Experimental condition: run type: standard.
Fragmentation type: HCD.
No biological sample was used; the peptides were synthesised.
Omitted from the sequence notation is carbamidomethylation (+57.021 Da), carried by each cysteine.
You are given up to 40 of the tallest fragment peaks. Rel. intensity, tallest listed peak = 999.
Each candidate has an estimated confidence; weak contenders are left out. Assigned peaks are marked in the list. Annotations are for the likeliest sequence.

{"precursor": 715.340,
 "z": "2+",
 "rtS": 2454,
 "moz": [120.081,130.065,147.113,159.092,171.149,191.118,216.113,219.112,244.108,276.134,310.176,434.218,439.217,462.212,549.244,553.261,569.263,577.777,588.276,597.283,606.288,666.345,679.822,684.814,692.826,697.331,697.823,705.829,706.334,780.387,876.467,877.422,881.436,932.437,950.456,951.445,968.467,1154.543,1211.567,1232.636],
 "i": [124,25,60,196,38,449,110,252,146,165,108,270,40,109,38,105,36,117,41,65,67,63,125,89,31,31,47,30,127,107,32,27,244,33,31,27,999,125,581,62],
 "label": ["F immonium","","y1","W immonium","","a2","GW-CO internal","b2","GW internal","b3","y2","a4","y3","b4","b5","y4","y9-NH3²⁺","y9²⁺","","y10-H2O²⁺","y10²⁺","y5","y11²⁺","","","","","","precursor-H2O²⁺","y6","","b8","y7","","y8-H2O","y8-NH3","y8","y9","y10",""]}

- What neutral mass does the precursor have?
  In daltons, 1428.665, from (m/z − 1.00728) × 2.

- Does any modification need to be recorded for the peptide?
  No, nothing to report.

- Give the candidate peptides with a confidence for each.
  AFGWSTNLNEYK (confident)